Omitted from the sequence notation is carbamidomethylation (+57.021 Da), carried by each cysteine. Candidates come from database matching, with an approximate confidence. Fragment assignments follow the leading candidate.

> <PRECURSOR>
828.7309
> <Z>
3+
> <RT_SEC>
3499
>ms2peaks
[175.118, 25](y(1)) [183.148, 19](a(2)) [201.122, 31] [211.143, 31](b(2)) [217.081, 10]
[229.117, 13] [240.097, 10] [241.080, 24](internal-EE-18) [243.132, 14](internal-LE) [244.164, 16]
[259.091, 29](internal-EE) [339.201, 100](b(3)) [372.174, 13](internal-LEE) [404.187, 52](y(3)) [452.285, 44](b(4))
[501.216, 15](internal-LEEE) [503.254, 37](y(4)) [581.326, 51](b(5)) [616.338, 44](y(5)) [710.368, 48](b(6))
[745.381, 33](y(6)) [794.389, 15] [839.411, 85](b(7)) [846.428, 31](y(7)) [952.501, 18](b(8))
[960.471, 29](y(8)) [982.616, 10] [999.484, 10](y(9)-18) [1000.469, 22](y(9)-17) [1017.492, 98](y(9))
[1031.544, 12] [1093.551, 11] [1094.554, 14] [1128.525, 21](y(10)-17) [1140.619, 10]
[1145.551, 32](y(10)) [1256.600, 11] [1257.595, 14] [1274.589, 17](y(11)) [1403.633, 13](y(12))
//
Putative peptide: [Delta:H(2)C(2)]-IAQLEEELEEEQGNTELVNDR
Probability correct: 90%
Modified residues: an acetaldehyde adduct on the N-terminus; Theoretical neutral mass: 2483.1664 Da; Error: +1.8 ppm; Intensity explained: 84%; Bonds covered: 18 of 20; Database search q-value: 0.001; Protein: Myosin-9 (MYH9, Q258K2); Residues: 1731-1751

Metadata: Sample: Canis lupus lupus. Experimental condition: material: periodontal ligament stem cells. Digestion enzyme: trypsin. Measured on Q Exactive.